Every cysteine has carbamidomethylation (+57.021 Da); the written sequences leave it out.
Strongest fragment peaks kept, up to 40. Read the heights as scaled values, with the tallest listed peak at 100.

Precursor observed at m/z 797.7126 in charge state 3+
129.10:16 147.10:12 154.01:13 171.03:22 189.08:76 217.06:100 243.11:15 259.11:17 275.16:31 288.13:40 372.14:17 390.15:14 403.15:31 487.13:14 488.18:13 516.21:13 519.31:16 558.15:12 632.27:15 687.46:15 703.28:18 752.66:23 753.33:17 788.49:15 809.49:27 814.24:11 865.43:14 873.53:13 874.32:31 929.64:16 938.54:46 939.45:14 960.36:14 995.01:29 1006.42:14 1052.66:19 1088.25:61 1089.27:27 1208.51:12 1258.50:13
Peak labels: b2 217.06 | a2 189.08 | y19^2 1088.25 | y16^2 938.54 | b3 288.13 | y15^2 874.32 | y2 275.16 | b4 403.15 | y17^2 995.01 | y14^2 809.49 | y13^2 752.66 | y18^2 1052.66 | y6 703.28 | y3-H2O 372.14 | y4 519.31 | y16-H2O^2 929.64 | y1-H2O 129.10 | y5 632.27 | y12^2 687.46 | y8 960.36 | y3 390.15 | y11 1258.50 | b5 516.21 | y1 147.10 | b10-H2O^2 558.15
Sequence: SEADLEEIMDGLQEQALEDKK
Confidence in the match: 99%
Formula: C99H163N25O41S
Calculated mass: 2390.1159 Da
Mass error: +0.0 ppm
Protein's organism: Drosophila melanogaster
Observed mass: 2390.116 Da
Residues the ladder does not order: S1-E2, G11-Q13, E14-Q15

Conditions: The study covers Drosophila melanogaster and Homo sapiens. Sample details: strain: S2. Cleavage enzyme: trypsin. The instrument in this experiment was Orbitrap Fusion. Fragment m/z values are accurate only to about 0.5.